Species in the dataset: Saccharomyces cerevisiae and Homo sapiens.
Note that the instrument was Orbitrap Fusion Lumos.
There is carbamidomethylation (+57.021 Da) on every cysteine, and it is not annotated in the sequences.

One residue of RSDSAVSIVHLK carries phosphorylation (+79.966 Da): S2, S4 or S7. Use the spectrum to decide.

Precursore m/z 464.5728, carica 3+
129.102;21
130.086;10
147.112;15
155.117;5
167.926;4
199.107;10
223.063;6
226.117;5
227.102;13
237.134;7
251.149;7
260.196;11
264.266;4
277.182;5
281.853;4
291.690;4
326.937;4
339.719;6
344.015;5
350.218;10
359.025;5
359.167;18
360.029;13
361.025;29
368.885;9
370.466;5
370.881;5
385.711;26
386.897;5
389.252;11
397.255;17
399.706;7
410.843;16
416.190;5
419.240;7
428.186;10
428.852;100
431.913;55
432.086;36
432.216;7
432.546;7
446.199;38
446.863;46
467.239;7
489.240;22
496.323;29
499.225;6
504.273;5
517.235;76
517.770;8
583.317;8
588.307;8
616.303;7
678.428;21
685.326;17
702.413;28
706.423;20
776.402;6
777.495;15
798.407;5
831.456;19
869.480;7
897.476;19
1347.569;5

S7 bears the modification, and the peptide is RSDSAVS[+79.9663]IVHLK. Judged by b4 at 446.199, b5 at 517.235 and b6 at 616.303, the fit is to S7 and not to S4. Ion evidence (b3 at 359.167, b4 at 446.199 and b5 at 517.235) fits S7, not S2.

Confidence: near certain, 99%
Assignments: [(147.112, "y1"), (260.196, "y2"), (397.255, "y3"), (496.323, "y4"), (776.402, "y6"), (359.167, "b3"), (446.199, "b4"), (517.235, "b5"), (616.303, "b6"), (129.102, "y1-H2O"), (130.086, "y1-NH3"), (678.428, "y6-H3PO4"), (339.719, "y6-H3PO4(2+)"), (777.495, "y7-H3PO4"), (389.252, "y7-H3PO4(2+)"), (428.186, "b4-H2O"), (499.225, "b5-H2O"), (685.326, "b7-H3PO4"), (798.407, "b8-H3PO4"), (399.706, "b8-H3PO4(2+)"), (897.476, "b9-H3PO4"), (517.770, "b10-H3PO4(2+)"), (489.240, "a5"), (588.307, "a6"), (431.913, "parent-H3PO4(3+)"), (237.134, "internal VH"), (251.149, "internal HL"), (350.218, "internal IVH")]